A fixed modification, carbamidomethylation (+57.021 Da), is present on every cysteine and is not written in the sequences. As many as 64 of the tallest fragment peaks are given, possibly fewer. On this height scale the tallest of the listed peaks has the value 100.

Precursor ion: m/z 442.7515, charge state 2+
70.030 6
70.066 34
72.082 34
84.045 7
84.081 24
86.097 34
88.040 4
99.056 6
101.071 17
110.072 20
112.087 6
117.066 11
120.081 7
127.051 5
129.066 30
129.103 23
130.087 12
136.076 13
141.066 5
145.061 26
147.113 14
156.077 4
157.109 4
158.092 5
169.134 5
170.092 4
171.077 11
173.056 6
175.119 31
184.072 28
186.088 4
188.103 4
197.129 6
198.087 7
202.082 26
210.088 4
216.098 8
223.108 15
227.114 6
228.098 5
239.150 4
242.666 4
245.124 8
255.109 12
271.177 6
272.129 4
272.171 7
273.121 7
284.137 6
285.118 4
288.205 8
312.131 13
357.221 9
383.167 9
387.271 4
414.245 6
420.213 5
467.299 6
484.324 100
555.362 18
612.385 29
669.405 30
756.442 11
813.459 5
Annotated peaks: 175.12 is y1 +R; 288.21 is y2 +L; 387.27 is y3 +V; 484.32 is y4 +P; 555.36 is y5 +A; 612.39 is y6 +G; 669.41 is y7 +G; 756.44 is y8 +S; 813.46 is y9 +G; 129.07 is b2 +AG; 216.10 is b3 +S; 273.12 is b4 +G; 157.11 is y1-H2O; 158.09 is y1-NH3; 271.18 is y2-NH3; 467.30 is y4-NH3; 198.09 is b3-H2O; 255.11 is b4-H2O; 312.13 is b5-H2O; 383.17 is b6-H2O; 101.07 is a2; 188.10 is a3; 245.12 is a4; 117.07 is internal-GS-CO; 127.05 is internal-GS-H2O; 145.06 is internal-GS; 169.13 is internal-PV-CO; 184.07 is internal-GSG-H2O; 186.09 is internal-GGA; 197.13 is internal-PV; 202.08 is internal-GSG; 70.07 is P immonium; 72.08 is V immonium; 86.10 is L/I immonium; 112.09 is R-NH3 immonium
Likeliest peptide: AGSGGAPVLR
P(correct): 99%
Next best: none close
Mods: none | Chemical formula: C37H65N13O12 | Theoretical neutral mass: 883.4876 Da | Precursor mass error: +1.0 ppm | Share of listed intensity explained: 71% | Bonds covered: 9 of 9 | Neutral mass: 883.488 Da | Residues the ladder does not order: none

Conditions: Taxon: Homo sapiens. The sample: material: cell line; strain: COV318. Dissociation method: HCD.